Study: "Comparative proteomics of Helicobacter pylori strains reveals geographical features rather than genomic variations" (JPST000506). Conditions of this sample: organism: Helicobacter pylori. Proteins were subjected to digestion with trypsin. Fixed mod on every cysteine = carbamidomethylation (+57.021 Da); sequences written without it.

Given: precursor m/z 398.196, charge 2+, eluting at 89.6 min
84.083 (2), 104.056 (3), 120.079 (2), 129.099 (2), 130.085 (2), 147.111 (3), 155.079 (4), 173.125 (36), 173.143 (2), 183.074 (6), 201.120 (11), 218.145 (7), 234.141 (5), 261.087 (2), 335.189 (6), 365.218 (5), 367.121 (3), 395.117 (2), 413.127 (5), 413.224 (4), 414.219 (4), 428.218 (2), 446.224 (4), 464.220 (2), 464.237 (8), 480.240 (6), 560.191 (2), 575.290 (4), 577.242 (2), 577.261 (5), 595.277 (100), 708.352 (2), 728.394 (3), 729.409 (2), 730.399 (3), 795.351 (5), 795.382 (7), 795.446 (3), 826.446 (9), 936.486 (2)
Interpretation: SLMETSK (0.99)
Mods: none
Intensity explained: 67%
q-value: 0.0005
Residues the ladder does not order: none
Annotation:
129.099 y1-H2O
130.085 y1-NH3
147.111 y1
173.125 a2
201.120 b2
234.141 y2
261.087 int(ME)
335.189 y3
446.224 y4-H2O
464.237 y4
577.261 y5-H2O
595.277 y5
708.352 y6
795.382 p